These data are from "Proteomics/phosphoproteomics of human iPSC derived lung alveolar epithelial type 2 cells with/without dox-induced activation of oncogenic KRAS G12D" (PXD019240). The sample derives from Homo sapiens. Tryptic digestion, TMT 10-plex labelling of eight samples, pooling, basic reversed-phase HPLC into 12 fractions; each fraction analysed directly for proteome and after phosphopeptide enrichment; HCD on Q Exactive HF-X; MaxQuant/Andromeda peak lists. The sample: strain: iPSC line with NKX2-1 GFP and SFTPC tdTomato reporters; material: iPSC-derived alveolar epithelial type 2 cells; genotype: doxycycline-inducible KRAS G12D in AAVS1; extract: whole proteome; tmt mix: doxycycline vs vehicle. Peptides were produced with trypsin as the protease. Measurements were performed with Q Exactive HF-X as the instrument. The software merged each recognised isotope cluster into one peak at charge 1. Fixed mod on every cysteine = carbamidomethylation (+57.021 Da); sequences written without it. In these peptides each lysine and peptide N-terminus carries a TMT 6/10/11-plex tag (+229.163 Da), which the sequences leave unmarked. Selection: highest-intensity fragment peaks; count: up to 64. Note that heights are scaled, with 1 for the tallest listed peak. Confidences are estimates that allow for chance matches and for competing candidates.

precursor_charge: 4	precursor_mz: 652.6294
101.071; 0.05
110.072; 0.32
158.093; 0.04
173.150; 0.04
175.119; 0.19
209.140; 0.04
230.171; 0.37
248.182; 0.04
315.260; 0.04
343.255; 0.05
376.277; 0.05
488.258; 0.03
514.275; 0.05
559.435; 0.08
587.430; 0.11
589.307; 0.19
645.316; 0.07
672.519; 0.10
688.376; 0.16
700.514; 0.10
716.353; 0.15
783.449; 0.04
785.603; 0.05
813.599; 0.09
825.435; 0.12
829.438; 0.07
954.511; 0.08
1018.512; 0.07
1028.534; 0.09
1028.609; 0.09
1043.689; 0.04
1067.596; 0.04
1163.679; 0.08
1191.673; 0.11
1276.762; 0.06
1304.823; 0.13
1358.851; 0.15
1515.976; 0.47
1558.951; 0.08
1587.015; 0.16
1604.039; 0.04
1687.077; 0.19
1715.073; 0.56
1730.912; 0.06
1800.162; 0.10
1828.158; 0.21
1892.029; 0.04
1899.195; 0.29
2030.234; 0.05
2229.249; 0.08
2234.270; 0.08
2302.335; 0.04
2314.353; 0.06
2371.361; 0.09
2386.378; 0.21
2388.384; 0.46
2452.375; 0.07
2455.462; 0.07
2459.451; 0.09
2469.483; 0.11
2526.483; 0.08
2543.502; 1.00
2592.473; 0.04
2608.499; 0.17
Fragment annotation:
101.071	Q immonium
158.093	y1-NH3
175.119	y1
230.171	cleaved tag
514.275	y4-CH4SO
559.435	a1
587.430	b1
645.316	y5-CH4SO
672.519	a2
700.514	b2
716.353	y6-CH4SO
785.603	a3
813.599	b3
829.438	y7-CH4SO
1028.534	y9-CH4SO
1043.689	b5
1515.976	b7
1587.015	b8
1687.077	a9
1715.073	b9
1730.912	y13-CH4SO
1800.162	a10
1828.158	b10
1899.195	b11
2030.234	b12
What it could be:
* KLLTEKDAQIAMM[Oxidation]QQR (likely, 65%)
* KLLTEKDAQIAM[Oxidation]MQQR (long shot, 35%)
Same sequence; the site is what is uncertain.
Protein match: Nuclear mitotic apparatus protein 1 (NUMA1, Q14980)
Observed mass: 2606.488 Da